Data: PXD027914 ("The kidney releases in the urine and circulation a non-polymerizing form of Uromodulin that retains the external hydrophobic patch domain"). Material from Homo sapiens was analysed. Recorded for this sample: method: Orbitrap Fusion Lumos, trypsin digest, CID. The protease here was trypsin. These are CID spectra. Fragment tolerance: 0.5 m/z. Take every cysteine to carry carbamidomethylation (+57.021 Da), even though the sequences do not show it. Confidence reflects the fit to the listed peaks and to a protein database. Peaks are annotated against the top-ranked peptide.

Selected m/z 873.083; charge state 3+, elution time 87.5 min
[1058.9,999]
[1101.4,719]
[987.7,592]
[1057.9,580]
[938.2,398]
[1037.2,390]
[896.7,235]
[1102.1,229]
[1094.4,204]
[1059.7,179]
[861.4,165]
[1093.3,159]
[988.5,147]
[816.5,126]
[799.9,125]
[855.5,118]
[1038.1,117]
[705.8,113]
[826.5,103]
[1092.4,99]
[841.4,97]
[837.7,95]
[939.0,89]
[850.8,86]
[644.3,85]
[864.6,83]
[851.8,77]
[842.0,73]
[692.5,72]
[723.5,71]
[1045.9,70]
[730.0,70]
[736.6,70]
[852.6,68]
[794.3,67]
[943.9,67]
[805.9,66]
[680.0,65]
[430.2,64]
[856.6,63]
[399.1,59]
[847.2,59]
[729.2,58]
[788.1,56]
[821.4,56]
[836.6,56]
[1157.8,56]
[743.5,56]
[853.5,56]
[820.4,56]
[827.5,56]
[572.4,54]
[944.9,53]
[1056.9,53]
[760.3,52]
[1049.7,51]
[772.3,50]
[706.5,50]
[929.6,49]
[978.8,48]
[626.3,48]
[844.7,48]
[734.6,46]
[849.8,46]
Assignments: 680.0 = y11(2+), 723.5 = y12(2+) +S, 788.1 = y13(2+) +E, 816.5 = y14(2+) +G, 938.2 = y16(2+) +EN, 987.7 = y17(2+) +V, 1037.2 = y18(2+) +V, 1101.4 = y19(2+) +Q, 644.3 = b6, 743.5 = b7 +V, 864.6 = y15-H2O(2+), 626.3 = b6-H2O, 855.5 = b8-NH3, 856.6 = b8-NH3 13C
Rank 1: DSTIQVVENGESSQGRFSVQM(+15.99)FR (0.99)
Explained intensity: 33%
Bonds covered: 8 of 22
Protein: Uromodulin (UMOD, P07911)
Position in protein: 532-554
Order not shown by the fragments: D1-I4, E8-N9, S13-R23